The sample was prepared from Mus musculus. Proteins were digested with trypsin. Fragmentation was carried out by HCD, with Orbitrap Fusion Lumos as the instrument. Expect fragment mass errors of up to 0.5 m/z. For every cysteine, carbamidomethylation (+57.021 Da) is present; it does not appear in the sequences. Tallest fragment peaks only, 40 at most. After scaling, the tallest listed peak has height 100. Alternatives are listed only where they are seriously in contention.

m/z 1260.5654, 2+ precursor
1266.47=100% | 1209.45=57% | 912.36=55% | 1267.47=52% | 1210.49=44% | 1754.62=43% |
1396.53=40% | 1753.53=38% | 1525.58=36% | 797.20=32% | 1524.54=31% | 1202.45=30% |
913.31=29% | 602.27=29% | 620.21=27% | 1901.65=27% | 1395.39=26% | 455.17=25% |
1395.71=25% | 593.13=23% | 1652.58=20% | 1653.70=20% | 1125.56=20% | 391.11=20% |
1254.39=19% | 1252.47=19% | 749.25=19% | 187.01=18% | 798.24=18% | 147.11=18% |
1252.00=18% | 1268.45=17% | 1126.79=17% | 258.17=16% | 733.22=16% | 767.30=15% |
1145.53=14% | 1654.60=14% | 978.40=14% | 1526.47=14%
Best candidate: SVASQFFTQEEGPSIDGM(ox)TTSER
How sure: very high
Molecular formula: C105H162N28O42S
Monoisotopic mass: 2519.1122 Da
Explained intensity: 78%
From protein: Symplekin (Sympk, Q80X82)
Location: 13-35
Precursor neutral mass: 2519.116 Da
Identified fragments: b2 (187.01); b3 (258.17); y3 (391.11); b5-18 (455.17); y5 (593.13); b6-18 (602.27); b6 (620.21); b7-18 (749.25); b7 (767.30); y7 (797.20); y7 isotope (798.24); y8 (912.36); y8 isotope (913.31); b9-18 (978.40); b10 (1125.56); y11 (1209.45); y11 isotope (1210.49); p-17(2+) (1252.47); b11 (1254.39); y12 (1266.47); y12 isotope (1267.47); y13 (1395.39); y14 (1524.54); y14 isotope (1525.58); y15 (1652.58); y15 isotope (1653.70); y16 (1753.53); y16 isotope (1754.62)